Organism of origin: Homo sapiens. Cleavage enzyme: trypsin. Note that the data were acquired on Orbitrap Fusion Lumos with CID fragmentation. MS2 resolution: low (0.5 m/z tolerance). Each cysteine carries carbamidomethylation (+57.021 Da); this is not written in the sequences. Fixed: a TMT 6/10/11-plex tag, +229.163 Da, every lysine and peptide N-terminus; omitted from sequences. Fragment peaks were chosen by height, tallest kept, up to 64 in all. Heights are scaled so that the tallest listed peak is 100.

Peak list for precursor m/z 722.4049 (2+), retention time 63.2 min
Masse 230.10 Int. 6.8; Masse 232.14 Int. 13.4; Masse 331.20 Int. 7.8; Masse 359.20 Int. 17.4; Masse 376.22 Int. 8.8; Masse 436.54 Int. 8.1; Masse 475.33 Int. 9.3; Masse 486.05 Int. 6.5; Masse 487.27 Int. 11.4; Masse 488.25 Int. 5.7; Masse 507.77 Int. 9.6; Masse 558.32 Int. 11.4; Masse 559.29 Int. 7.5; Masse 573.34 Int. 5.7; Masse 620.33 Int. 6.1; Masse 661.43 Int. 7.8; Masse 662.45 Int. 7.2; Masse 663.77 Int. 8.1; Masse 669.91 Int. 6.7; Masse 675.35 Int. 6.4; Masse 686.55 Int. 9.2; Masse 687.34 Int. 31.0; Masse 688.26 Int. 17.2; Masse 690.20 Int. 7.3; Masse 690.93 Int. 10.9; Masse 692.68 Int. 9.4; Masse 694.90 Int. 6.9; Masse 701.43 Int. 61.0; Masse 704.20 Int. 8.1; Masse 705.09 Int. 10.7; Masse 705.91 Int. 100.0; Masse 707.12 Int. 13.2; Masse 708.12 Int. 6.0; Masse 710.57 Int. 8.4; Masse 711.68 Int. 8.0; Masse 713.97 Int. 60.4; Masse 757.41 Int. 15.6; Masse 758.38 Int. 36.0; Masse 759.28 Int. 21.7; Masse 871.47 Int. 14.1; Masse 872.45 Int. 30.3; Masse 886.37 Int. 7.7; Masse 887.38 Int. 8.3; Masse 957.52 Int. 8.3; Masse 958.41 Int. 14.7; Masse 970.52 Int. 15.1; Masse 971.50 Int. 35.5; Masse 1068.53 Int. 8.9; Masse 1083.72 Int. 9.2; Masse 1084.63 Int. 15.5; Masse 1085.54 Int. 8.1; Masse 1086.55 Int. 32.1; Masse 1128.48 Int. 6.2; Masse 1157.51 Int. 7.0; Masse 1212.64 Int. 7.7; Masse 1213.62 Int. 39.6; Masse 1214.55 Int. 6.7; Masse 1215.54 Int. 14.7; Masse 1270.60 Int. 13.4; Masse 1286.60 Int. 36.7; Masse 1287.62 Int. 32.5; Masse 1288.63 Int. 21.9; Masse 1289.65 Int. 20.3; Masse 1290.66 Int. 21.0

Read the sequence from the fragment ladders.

Charge 2+ and m/z 722.4049 put the neutral mass of the precursor at 1442.795 Da.

y ladder from the C-terminus, baseline water + proton = 19.018:
y2 232.14: +213.12 = maybe G + R, or N + V; order not shown
y ion 573.34: +341.20 = a gap that this step does not resolve
y ion 686.55: +113.21 = L/I
y ion 757.41: +70.86 = A
y ion 886.37: +128.96 = E
y ion 957.52: +71.15 = A
y ion 1085.54: +128.02 = Q
What is left from the last y ion to MH+: 358.26 = E with the terminal +229.16

b ladder, starting at 1.007 for a proton, read from the N-terminus:
b1 359.20: +358.19 = E with the terminal +229.16
b2 487.27: +128.07 = Q
b3 558.32: +71.05 = A
b4 687.34: +129.02 = E
b5 758.38: +71.04 = A
b6 871.47: +113.09 = L/I
b7 970.52: +99.05 = V
b8 1083.72: +113.20 = L/I
b9 1212.64: +128.92 = E
Difference between MH+ less water and the last b ion: 213.15 = maybe G + R, or N + V; order not shown

The steps fix EQAEALVLE(213.12 Da), where a mass stands for residues that they leave open. Leu and Ile weigh the same, so both are written L.

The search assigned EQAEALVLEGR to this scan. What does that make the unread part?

The gap of 213.12 is GR, calculated 213.123.
Calculated mass 1442.793 Da; observed 1442.795 Da.

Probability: 0.99
Fragment ions: y2 at 232.14, y5 at 573.34, y6 at 686.55, y7 at 757.41, y8 at 886.37, y9 at 957.52, y10 at 1085.54, b1 at 359.20, b2 at 487.27, b3 at 558.32, b4 at 687.34, b5 at 758.38, b6 at 871.47, b7 at 970.52, b8 at 1083.72, b9 at 1212.64, y10-NH3 at 1068.53, a1 at 331.20, b4 iso1 at 688.26, b5 iso1 at 759.28